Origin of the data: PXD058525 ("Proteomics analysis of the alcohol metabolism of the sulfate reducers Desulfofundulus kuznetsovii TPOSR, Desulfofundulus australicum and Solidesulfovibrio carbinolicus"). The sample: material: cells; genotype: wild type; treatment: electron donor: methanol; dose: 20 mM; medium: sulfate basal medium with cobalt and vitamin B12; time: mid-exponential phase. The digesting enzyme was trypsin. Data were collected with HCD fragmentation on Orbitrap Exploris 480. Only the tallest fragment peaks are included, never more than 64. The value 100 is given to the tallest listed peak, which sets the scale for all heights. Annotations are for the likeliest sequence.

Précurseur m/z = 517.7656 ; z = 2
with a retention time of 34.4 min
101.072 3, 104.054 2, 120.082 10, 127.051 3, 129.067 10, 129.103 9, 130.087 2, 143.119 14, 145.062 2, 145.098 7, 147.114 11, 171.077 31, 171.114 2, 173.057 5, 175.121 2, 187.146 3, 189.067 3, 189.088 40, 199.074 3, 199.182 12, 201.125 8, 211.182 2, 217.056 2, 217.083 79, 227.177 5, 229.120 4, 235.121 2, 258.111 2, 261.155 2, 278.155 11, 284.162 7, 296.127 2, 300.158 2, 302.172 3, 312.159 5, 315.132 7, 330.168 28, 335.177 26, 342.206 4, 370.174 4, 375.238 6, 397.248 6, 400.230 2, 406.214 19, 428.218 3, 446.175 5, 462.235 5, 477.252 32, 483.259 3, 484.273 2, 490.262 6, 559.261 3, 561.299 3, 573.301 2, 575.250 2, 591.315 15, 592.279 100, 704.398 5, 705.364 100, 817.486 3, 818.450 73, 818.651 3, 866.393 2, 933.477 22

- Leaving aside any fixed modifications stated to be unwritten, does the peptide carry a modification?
  The answer is no.

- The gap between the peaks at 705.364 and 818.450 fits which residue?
  The separation is 113.086, consistent with leucine or isoleucine (L/I) at residue mass 113.084.

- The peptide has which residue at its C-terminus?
  Lysine, i.e. K.

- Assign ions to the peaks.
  {"internal AG-CO": 101.072, "imm M": 104.054, "internal AG": 129.067, "y1-H2O": 129.103, "y1-NH3": 130.087, "y1": 147.114, "a2": 189.088, "b2-H2O": 199.074, "internal LL-CO": 199.182, "internal DL-CO": 201.125, "b2": 217.083, "internal LL": 227.177, "internal DL": 229.120, "internal DAA": 258.111, "y2": 278.155, "internal LDA": 300.158, "a3": 302.172, "b3-H2O": 312.159, "internal DAAG": 315.132, "b3": 330.168, "y3": 335.177, "internal DLL": 342.206, "y4": 406.214, "y5": 477.252, "y6-NH3": 575.250, "y6": 592.279, "y7": 705.364, "y8": 818.450, "y9": 933.477}

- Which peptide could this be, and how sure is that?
  TDLLDAAGMK
Match probability: 0.99